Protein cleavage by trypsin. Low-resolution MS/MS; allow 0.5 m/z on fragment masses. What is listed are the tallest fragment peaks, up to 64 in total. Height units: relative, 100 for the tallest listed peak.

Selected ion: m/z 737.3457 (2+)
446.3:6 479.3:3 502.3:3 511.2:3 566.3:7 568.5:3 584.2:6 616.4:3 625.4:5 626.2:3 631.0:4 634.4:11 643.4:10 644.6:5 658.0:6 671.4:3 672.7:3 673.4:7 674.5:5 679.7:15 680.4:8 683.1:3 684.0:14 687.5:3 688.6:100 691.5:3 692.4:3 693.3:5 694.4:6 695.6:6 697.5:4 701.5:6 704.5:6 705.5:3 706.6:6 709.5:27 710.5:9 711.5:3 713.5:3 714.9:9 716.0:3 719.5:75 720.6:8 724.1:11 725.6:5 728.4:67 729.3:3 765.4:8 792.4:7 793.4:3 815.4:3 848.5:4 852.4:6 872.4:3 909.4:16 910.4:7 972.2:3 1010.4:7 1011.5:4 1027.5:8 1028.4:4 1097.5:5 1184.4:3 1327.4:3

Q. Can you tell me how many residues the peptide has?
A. Number of residues: 15.

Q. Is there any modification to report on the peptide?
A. No, none to report.

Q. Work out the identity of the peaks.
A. y4 = 479.3; y5 = 566.3; y6 = 694.4; y7 = 765.4; y8 = 852.4; y9 = 909.4; y10 = 1010.4; y11 = 1097.5; y13 2+ = 643.4; b8 = 709.5; y13-H2O 2+ = 634.4; p-H2O 2+ = 728.4; b8 isotope = 710.5; y9 isotope = 910.4; y10 isotope = 1011.5

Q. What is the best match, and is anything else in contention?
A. {"TSTSSTGSAQSGFQK": "confident, 99%"}

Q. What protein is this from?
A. CRK SH3-binding GNRP (A0A8W8LGJ6), residues 568 to 582 (shared; other genes: 3).

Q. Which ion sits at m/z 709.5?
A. Identity of m/z 709.5: b8 - the first 8 residues (TSTSSTGS), charge 1+.

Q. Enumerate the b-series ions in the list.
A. b8.